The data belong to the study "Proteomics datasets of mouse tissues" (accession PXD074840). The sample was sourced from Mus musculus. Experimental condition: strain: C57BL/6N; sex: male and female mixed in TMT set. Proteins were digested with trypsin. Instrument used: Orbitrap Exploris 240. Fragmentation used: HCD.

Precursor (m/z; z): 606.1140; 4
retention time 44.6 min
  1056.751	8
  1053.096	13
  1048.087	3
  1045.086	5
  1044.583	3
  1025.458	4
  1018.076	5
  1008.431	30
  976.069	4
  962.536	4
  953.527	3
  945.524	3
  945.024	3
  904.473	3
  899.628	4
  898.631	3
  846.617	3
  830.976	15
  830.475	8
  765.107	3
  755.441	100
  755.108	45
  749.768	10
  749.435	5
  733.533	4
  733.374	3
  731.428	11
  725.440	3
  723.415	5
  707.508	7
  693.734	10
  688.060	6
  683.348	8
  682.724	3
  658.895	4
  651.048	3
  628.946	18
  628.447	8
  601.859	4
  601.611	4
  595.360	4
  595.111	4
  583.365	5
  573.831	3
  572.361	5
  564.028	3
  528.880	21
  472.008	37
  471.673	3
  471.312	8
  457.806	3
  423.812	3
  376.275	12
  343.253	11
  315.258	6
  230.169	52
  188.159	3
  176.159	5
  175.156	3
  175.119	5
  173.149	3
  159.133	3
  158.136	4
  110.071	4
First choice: unassigned